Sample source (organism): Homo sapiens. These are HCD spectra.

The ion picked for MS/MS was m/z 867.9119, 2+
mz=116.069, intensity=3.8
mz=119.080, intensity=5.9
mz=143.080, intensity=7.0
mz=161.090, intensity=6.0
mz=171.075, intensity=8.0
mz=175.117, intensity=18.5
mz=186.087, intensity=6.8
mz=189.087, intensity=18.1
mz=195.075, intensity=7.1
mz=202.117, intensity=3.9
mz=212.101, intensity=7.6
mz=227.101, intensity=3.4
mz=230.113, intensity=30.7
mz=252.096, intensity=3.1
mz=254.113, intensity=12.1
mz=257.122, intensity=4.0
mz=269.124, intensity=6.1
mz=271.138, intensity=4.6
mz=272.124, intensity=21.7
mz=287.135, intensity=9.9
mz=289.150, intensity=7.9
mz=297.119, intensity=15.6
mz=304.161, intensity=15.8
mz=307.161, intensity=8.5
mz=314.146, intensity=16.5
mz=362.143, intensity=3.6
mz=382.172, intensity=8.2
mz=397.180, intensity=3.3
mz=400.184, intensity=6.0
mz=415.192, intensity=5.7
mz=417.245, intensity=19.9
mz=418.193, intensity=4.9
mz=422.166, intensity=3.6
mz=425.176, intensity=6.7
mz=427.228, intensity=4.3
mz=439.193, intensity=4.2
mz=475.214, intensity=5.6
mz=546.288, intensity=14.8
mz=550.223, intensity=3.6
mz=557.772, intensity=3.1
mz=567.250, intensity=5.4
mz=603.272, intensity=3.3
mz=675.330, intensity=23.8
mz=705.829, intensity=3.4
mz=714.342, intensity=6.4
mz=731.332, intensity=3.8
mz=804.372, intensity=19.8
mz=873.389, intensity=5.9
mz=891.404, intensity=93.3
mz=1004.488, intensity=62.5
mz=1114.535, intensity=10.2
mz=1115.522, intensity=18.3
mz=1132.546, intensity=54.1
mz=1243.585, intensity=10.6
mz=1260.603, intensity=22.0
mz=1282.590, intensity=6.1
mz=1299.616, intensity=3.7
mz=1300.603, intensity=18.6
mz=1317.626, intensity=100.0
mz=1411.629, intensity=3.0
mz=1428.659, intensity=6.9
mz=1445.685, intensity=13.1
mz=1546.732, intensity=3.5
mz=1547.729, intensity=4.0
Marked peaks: y1 +R 175.117; y2 +E 304.161; y3 +L 417.245; y4 +E 546.288; y5 +E 675.330; y6 +E 804.372; y7 +S 891.404; y8 +L 1004.488; y9 +Q 1132.546; y10 +Q 1260.603; y11 +G 1317.626; y12 +Q 1445.685; y13 +T 1546.732; b2 +ST 189.087; b4 +TQ 418.193; b5 +G 475.214; b6 +Q 603.272; b7 +Q 731.332; y2-NH3 287.135; y7-H2O 873.389; y9-H2O 1114.535; y9-NH3 1115.522; y9-H2O++ 557.772; y10-NH3 1243.585; y11-H2O 1299.616; y11-NH3 1300.603; y12-NH3 1428.659; y12-H2O++ 714.342; b2-H2O 171.075; b3-H2O 272.124; b4-H2O 400.184; a2 161.090; QG internal 186.087; TQ-CO internal 202.117; TQ-H2O internal 212.101; TQ internal 230.113; QQ internal 257.122; QGQ internal 314.146; TQGQ internal 415.192; GQQL internal 427.228; y13 isotope 1547.729
Best hit: STTQGQQLSEEELER - 0.99
PTMs: none
Formula: C69H115N21O31
Theoretical neutral mass: 1733.8068 Da
Matched intensity: 84%
Backbone bonds with an ion: 13 of 14